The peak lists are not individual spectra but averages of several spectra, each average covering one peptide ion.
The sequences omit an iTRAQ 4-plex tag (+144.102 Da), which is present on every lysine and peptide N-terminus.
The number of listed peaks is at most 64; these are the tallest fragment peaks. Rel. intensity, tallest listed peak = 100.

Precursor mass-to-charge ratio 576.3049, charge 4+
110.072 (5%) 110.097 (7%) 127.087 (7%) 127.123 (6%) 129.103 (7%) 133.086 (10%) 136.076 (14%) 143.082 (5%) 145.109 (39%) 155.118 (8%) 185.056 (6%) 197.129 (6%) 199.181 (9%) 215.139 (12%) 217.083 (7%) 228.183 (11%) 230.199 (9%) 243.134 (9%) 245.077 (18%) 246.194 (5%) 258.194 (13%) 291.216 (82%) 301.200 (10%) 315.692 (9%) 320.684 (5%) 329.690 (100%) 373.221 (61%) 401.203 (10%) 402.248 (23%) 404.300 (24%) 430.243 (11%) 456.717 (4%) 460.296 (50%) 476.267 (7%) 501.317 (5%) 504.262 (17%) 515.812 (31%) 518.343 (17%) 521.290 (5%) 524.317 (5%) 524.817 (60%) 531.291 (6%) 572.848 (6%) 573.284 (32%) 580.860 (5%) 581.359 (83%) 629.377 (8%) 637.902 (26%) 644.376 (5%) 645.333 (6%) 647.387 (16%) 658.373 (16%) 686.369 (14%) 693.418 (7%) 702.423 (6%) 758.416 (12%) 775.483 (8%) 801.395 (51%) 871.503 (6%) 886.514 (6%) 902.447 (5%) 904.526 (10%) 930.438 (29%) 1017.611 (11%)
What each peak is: y7^2+ = 581.359 | y1 = 291.216 | b2 = 373.221 | y6^2+ = 524.817 | b6-H3PO4 = 801.395 | y5^2+ = 460.296 | tag ion = 145.109 | b4-H3PO4 = 573.284 | y6-H2O^2+ = 515.812 | b7-H3PO4 = 930.438 | y8^2+ = 637.902 | y2 = 404.300 | internal EK = 402.248 | internal DE = 245.077 | b3 = 504.262 | y3 = 518.343 | y4 = 647.387 | b5-H3PO4 = 686.369 | b1 = 258.194 | internal EL-CO = 215.139 | a1 = 230.199 | internal EL = 243.134 | y4-H2O = 629.377 | y9-H2O^2+ = 693.418 | internal DE-CO = 217.083 | a3 = 476.267 | internal EKEN = 645.333 | y9^2+ = 702.423 | internal EKE = 531.291 | y7-NH3^2+ = 572.848 | y3-NH3 = 501.317 | internal IEKE = 644.376
Shortlist: {"IDMS[+79.9663]LDELIEKENIK": 0.99}
Modifications: phosphorylation on S4
Elemental formula: C89[13C]9H169N21[15N]3O34PS
Theoretical neutral mass: 2301.1904 Da
Explained intensity: 69%
Order not shown by the fragments: S4-D6

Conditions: In terms of species, the sample is from Plasmodium falciparum. Fragmentation = HCD.